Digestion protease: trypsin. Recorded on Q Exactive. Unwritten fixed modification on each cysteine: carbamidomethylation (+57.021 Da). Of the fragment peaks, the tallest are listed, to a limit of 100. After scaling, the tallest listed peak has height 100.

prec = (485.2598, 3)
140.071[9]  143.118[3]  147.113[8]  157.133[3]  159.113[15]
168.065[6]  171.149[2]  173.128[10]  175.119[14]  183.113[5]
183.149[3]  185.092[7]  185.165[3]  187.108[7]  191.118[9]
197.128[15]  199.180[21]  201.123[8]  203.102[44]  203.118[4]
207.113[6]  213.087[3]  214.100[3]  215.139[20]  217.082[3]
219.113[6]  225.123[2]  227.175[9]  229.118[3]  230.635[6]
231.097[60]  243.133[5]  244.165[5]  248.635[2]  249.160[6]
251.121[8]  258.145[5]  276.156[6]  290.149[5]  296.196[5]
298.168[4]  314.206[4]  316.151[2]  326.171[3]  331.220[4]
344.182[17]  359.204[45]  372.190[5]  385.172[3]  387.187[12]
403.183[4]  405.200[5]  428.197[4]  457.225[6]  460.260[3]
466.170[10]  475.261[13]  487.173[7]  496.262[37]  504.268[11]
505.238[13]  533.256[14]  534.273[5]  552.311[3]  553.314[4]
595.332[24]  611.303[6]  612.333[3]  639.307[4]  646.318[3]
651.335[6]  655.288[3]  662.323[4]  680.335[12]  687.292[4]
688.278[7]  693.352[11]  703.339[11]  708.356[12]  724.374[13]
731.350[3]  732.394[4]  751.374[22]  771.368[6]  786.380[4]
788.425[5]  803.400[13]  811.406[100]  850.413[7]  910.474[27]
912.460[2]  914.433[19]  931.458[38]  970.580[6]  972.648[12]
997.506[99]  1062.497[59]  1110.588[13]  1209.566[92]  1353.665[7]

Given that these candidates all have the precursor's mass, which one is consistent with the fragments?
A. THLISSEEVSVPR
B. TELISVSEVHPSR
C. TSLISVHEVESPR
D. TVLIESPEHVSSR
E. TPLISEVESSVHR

B. The b and y ion matches total 2 for A, 13 for B, 2 for C, 4 for D and 1 for E.

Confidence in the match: 99%
Peak identities: [(811.406, "y(7)"), (997.506, "y(9)"), (231.097, "b(2)"), (359.204, "y(3)"), (203.102, "a(2)"), (496.262, "y(4)"), (910.474, "y(8)"), (595.332, "y(5)"), (199.180, "int(LI-CO)"), (215.139, "int(EL-CO)"), (344.182, "b(3)"), (159.113, "int(SV-CO)"), (175.119, "y(1)"), (724.374, "y(6)"), (1110.588, "y(10)"), (173.128, "int(IS-CO)"), (227.175, "int(LI)"), (201.123, "int(IS)"), (187.108, "int(SV)"), (185.092, "int(PS)"), (243.133, "int(EL)"), (296.196, "int(LIS-H2O)"), (183.113, "int(IS-H2O)"), (314.206, "int(LIS)"), (298.168, "y(5)^2+"), (403.183, "int(SVSE)"), (217.082, "int(SE)"), (326.171, "b(3)-H2O"), (229.118, "int(EV)"), (213.087, "b(2)-H2O"), (316.151, "int(VSE)"), (225.123, "int(EL-H2O)"), (248.635, "y(4)^2+")]